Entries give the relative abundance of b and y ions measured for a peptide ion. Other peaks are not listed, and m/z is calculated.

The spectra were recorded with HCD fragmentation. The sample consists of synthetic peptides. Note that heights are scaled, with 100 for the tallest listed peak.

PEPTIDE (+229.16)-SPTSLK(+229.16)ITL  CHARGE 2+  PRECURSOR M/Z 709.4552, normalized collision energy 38
233.150 3 y2
317.202 100 b1
515.303 7 b3
536.842 79 b6^2
551.358 4 y8^2
593.384 45 b7^2
602.335 14 b4
643.908 36 b8^2
703.492 21 y4
715.419 16 b5
816.576 6 y5
903.608 13 y6
1004.655 6 y7
1072.677 2 b6
1101.708 47 y8

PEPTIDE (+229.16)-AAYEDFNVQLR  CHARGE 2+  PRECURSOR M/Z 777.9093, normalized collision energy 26
175.119 40 y1
301.207 40 b1
372.244 40 b2
664.350 20 b4
776.441 100 y6
779.377 100 b5
1040.489 40 b7
1139.557 20 b8
1183.574 20 y9
1254.611 40 y10

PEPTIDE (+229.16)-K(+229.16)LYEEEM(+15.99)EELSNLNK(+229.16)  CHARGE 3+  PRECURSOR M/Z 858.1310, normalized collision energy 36
294.218 8 b1^2
302.205 2 y3^2
350.760 7 b2^2
376.276 44 y1
432.291 17 b3^2
490.319 78 y2
496.813 31 b4^2
561.334 42 b5^2
587.428 17 b1
603.403 41 y3
625.855 80 b6^2
699.373 28 b7^2
717.446 41 y4
763.894 38 b8^2
804.478 100 y5
828.416 60 b9^2
863.576 8 b3
884.958 12 b10^2
917.562 41 y6
928.474 6 b11^2
985.495 5 b12^2
992.618 12 b4
1046.604 17 y7
1121.661 13 b5
1175.647 18 y8
1250.703 20 b6
1397.739 2 b7
1655.824 3 b9

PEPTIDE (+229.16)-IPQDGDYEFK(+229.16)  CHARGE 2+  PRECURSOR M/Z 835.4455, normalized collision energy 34
343.254 100 b1
376.276 19 y1
440.307 1 b2
523.344 25 y2
568.366 2 b3
652.387 10 y3
664.322 20 y9^2
683.393 17 b4
815.450 25 y4
855.441 8 b6
930.477 2 y5
987.498 20 y6
1018.504 1 b7
1102.525 9 y7
1147.547 3 b8
1230.584 2 y8
1294.615 1 b9
1327.637 45 y9

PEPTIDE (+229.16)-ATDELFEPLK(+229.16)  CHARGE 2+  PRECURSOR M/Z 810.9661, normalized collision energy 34
301.207 22 b1
376.276 41 y1
402.255 9 b2
489.360 4 y2
517.282 56 b3
586.413 100 y3
646.325 30 b4
715.455 21 y4
759.409 31 b5
862.524 20 y5
906.477 22 b6
975.608 10 y6
1035.520 47 b7
1104.650 18 y7
1132.572 2 b8
1219.677 5 y8
1245.656 6 b9
1320.725 7 y9

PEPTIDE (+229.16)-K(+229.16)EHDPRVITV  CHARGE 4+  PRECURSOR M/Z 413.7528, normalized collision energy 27
118.086 8 y1
219.134 4 y2
285.181 2 b3^3
323.524 7 b4^3
358.739 3 b2^2
407.908 3 b6^3
427.268 4 b3^2
440.931 5 b7^3
478.626 15 b8^3
484.782 100 b4^2
512.308 24 b9^3
684.440 2 y6

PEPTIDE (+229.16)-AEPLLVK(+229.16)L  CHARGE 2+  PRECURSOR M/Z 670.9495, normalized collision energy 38
132.102 5 y1
301.207 44 b1
430.250 100 b2
489.360 40 y2
527.303 8 b3
588.428 25 y3
605.402 36 b7^2
640.387 21 b4
701.512 16 y4
753.471 25 b5
814.596 4 y5
852.539 21 b6
911.649 64 y6
1040.692 11 y7

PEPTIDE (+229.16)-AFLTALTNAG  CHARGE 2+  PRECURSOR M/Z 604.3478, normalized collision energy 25
147.076 7 y2
261.119 18 y3
362.167 12 y4
448.276 2 b2
475.251 4 y5
561.360 12 b3
662.407 21 b4
733.445 100 b5
846.529 82 b6
947.576 36 b7
1061.619 6 b8

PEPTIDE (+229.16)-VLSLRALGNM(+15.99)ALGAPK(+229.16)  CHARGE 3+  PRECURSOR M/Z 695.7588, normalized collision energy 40
237.168 7 y2^2
329.239 19 b1
376.276 18 y1
399.774 8 b5^2
435.292 1 b6^2
442.323 9 b2
473.328 100 y2
491.834 2 b7^2
520.345 3 b8^2
529.355 12 b3
544.366 11 y3
577.366 14 b9^2
601.387 42 y4
650.884 5 b10^2
686.403 4 b11^2
714.471 18 y5
742.945 2 b12^2
771.455 4 b13^2
785.508 14 y6
798.540 2 b5
806.974 2 b14^2
879.019 2 y15^2
1153.725 5 b9
1709.993 5 b15

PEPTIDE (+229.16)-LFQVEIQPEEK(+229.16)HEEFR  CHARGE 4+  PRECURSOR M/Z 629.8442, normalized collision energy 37
175.119 6 y1
322.187 14 y2
343.254 11 b1
359.169 1 y5^2
451.230 4 y3
477.247 8 y9^3
490.323 20 b2
537.798 7 y6^2
580.273 3 y4
602.320 8 y7^2
618.381 55 b3
666.841 6 y8^2
715.367 100 y9^2
717.331 3 y5
717.450 25 b4
779.397 8 y10^2
835.939 11 y11^2
846.492 47 b5
900.460 5 y12^2
949.994 2 y13^2
959.576 7 b6
1087.635 1 b7
1429.727 3 y9

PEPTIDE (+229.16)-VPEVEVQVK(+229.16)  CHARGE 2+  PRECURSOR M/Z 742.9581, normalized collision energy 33
329.239 100 b1
376.276 21 y1
475.344 12 y2
555.334 5 b3
578.842 8 y8^2
603.403 14 y3
654.402 3 b4
702.471 11 y4
783.445 7 b5
831.514 7 y5
882.513 4 b6
930.582 6 y6
1010.572 4 b7
1059.625 1 y7
1109.640 3 b8
1156.677 53 y8

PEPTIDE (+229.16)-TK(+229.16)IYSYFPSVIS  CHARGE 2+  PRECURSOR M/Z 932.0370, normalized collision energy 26
219.134 2 y2
502.287 22 y5
607.863 15 b6^2
649.356 5 y6
681.397 82 b7^2
729.924 5 b8^2
773.440 63 b9^2
801.560 3 b3
822.974 100 b10^2
879.516 95 b11^2
964.623 5 b4
1051.655 5 b5
1214.719 16 b6
1361.787 56 b7
1545.872 3 b9
1644.940 4 b10

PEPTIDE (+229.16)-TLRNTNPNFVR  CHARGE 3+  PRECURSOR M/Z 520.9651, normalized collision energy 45
175.119 100 y1
274.187 13 y2
300.705 17 b3^2
316.679 7 y5^2
331.218 35 b1
357.727 5 b4^2
408.250 10 b5^2
421.256 21 y3
444.302 28 b2
465.272 79 b6^2
513.798 21 b7^2
535.299 28 y4
559.297 1 y9^2
570.820 80 b8^2
600.403 3 b3
615.839 3 y10^2
632.352 73 y5
644.354 6 b9^2
746.394 13 y6
815.494 5 b5
847.442 9 y7
929.537 6 b6
961.485 12 y8
1140.632 4 b8

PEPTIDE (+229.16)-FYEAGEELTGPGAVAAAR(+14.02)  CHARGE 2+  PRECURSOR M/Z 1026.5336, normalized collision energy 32
189.135 56 y1
260.172 6 y2
331.209 12 y3
377.239 92 b1
402.246 14 y4
501.314 10 y5
540.302 55 b2
572.352 4 y6
629.373 3 y7
669.345 100 b3
726.426 31 y8
740.382 52 b4
783.447 59 y9
797.403 22 b5
884.495 48 y10
926.446 46 b6
997.579 45 y11
1055.488 64 b7
1126.621 39 y12
1168.572 44 b8
1255.664 13 y13
1269.620 36 b9
1312.686 48 y14
1326.641 27 b10
1383.723 52 y15
1480.716 4 b12
1512.765 28 y16
1551.753 8 b13
1650.821 6 b14
1675.829 32 y17
1721.858 3 b15
1792.896 4 b16
1863.933 5 b17